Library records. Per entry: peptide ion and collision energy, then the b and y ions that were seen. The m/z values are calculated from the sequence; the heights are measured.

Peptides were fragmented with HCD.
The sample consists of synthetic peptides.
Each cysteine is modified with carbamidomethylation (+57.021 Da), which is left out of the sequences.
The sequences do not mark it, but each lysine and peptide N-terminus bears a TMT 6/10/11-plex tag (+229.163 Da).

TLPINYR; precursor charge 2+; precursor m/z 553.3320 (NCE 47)
{175.119, 43} = y1, {331.218, 59} = b1, {331.685, 1} = y5(2+), {338.182, 11} = y2
{444.302, 100} = b2, {452.225, 5} = y3, {541.355, 5} = b3, {565.309, 3} = y4
{654.439, 8} = b4, {662.362, 13} = y5, {768.482, 3} = b5, {775.446, 4} = y6

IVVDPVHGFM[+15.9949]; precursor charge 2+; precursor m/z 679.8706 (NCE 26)
{166.053, 22} = y1, {313.122, 7} = y2, {343.254, 11} = b1, {370.143, 13} = y3
{442.323, 4} = b2, {495.303, 33} = b7(2+), {507.202, 37} = y4, {523.813, 48} = b8(2+)
{541.391, 5} = b3, {597.348, 48} = b9(2+), {656.418, 100} = b4, {703.323, 58} = y6
{753.471, 5} = b5, {818.350, 4} = y7, {852.539, 76} = b6, {917.419, 5} = y8
{989.598, 25} = b7, {1016.487, 9} = y9

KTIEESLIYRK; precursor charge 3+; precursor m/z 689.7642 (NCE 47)
{266.692, 6} = y2(2+), {344.742, 25} = b2(2+), {376.276, 100} = y1, {401.284, 12} = b3(2+)
{465.805, 40} = b4(2+), {504.824, 12} = y6(2+), {530.326, 64} = b5(2+), {573.842, 77} = b6(2+)
{587.428, 26} = b1, {630.384, 15} = b7(2+), {688.476, 13} = b2, {695.440, 12} = y3
{808.524, 8} = y4, {930.602, 14} = b4, {1008.640, 10} = y6, {1059.645, 13} = b5
{1137.683, 11} = y7, {1146.677, 12} = b6, {1480.857, 10} = y10

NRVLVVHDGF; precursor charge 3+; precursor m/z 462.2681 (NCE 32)
{166.086, 13} = y1, {223.108, 7} = y2, {250.661, 3} = b2(2+), {338.135, 1} = y3
{356.737, 4} = b4(2+), {406.271, 26} = b5(2+), {455.805, 100} = b6(2+), {475.194, 5} = y4
{524.335, 18} = b7(2+), {574.262, 2} = y5, {581.848, 15} = b8(2+), {610.359, 8} = b9(2+)
{673.330, 2} = y6, {712.467, 2} = b4, {786.414, 1} = y7, {811.535, 12} = b5
{910.604, 13} = b6

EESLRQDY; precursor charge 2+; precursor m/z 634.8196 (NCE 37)
{182.081, 20} = y1, {297.108, 10} = y2, {359.213, 22} = b1, {422.740, 41} = b5(2+)
{425.167, 5} = y3, {486.769, 11} = b6(2+), {488.255, 44} = b2, {544.283, 100} = b7(2+)
{575.287, 96} = b3, {581.268, 5} = y4, {688.371, 56} = b4, {694.352, 6} = y5
{781.384, 26} = y6, {844.473, 9} = b5, {910.427, 30} = y7

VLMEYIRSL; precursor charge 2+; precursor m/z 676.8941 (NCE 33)
{132.102, 4} = y1, {219.134, 21} = y2, {329.239, 78} = b1, {375.235, 9} = y3
{442.323, 34} = b2, {488.319, 5} = y4, {567.831, 100} = b7(2+), {573.363, 20} = b3
{611.347, 23} = b8(2+), {651.382, 41} = y5, {702.406, 71} = b4, {780.425, 11} = y6
{865.469, 51} = b5, {911.466, 24} = y7, {978.553, 21} = b6, {1024.550, 56} = y8

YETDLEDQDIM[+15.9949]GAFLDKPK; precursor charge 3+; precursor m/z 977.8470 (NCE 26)
{376.276, 4} = y1, {393.234, 4} = b1, {415.797, 100} = y3(2+), {473.328, 27} = y2
{522.276, 6} = b2, {529.852, 3} = y5(2+), {603.387, 8} = y6(2+), {638.905, 3} = y7(2+)
{667.416, 8} = y8(2+), {738.351, 13} = b4, {740.934, 6} = y9(2+), {797.476, 26} = y10(2+)
{830.586, 6} = y3, {851.435, 6} = b5, {854.989, 3} = y11(2+), {919.018, 20} = y12(2+)
{976.532, 5} = y13(2+), {980.477, 9} = b6, {1058.697, 5} = y5, {1095.504, 9} = b7
{1097.595, 8} = y15(2+), {1205.766, 6} = y6, {1223.563, 4} = b8, {1230.106, 10} = b17(2+)
{1338.590, 9} = b9, {1451.674, 3} = b10

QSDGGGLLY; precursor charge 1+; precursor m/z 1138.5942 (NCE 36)
{295.165, 2} = y2, {358.229, 56} = b1, {445.261, 21} = b2, {560.288, 100} = b3
{617.309, 18} = b4, {674.331, 24} = b5, {731.352, 78} = b6, {844.436, 40} = b7
{957.520, 12} = b8

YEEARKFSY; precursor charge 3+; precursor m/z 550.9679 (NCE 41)
{182.081, 22} = y1, {269.113, 15} = y2, {393.234, 36} = b1, {439.732, 10} = b5(2+)
{500.793, 66} = y6(2+), {522.276, 76} = b2, {565.314, 11} = y7(2+), {629.835, 25} = y8(2+)
{651.319, 100} = b3, {722.356, 24} = b4, {773.440, 21} = y4, {878.457, 23} = b5

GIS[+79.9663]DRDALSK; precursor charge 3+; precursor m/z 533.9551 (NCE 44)
{287.192, 26} = b1, {376.276, 65} = y1, {400.276, 14} = b2, {459.782, 33} = y6(2+)
{463.308, 100} = y2, {517.296, 8} = y7(2+), {576.392, 31} = y3, {647.429, 24} = y4
{762.456, 18} = y5

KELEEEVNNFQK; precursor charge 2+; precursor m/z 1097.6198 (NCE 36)
{376.276, 100} = y1, {504.334, 54} = y2, {587.428, 56} = b1, {608.845, 18} = b6(2+)
{651.403, 39} = y3, {658.379, 9} = b7(2+), {715.401, 19} = b8(2+), {716.471, 52} = b2
{765.446, 32} = y4, {772.422, 23} = b9(2+), {829.555, 24} = b3, {845.956, 8} = b10(2+)
{879.489, 42} = y5, {909.986, 6} = b11(2+), {958.597, 44} = b4, {978.557, 31} = y6
{1087.640, 41} = b5, {1107.600, 21} = y7, {1216.682, 61} = b6, {1236.642, 23} = y8
{1315.751, 28} = b7, {1365.685, 13} = y9, {1429.794, 20} = b8, {1478.769, 14} = y10
{1543.837, 21} = b9, {1607.811, 15} = y11, {1690.905, 10} = b10, {1818.964, 10} = b11

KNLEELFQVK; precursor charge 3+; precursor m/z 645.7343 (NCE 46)
{294.218, 10} = b1(2+), {351.239, 34} = b2(2+), {376.276, 68} = y1, {407.781, 22} = b3(2+)
{472.302, 82} = b4(2+), {475.344, 44} = y2, {536.824, 100} = b5(2+), {587.428, 11} = b1
{593.366, 26} = b6(2+), {603.403, 21} = y3, {666.900, 5} = b7(2+), {701.471, 14} = b2
{730.929, 2} = b8(2+), {750.471, 18} = y4, {814.555, 7} = b3, {863.555, 4} = y5
{943.598, 15} = b4, {992.598, 3} = y6, {1072.640, 18} = b5, {1121.640, 2} = y7
{1185.724, 5} = b6, {1332.793, 2} = b7

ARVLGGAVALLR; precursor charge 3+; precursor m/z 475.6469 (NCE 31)
{175.119, 61} = y1, {229.158, 11} = b2(2+), {278.692, 3} = b3(2+), {286.200, 3} = y5(2+)
{288.203, 4} = y2, {301.207, 2} = b1, {335.234, 3} = b4(2+), {363.745, 2} = b5(2+)
{392.256, 3} = b6(2+), {401.287, 8} = y3, {427.774, 8} = b7(2+), {472.324, 39} = y4
{477.308, 31} = b8(2+), {512.827, 100} = b9(2+), {556.377, 2} = b3, {569.369, 82} = b10(2+)
{571.393, 16} = y5, {625.911, 18} = b11(2+), {642.430, 6} = y6, {699.451, 9} = y7
{756.473, 27} = y8, {854.541, 1} = b7, {869.557, 6} = y9, {968.625, 3} = y10
{1024.646, 5} = b9, {1137.731, 3} = b10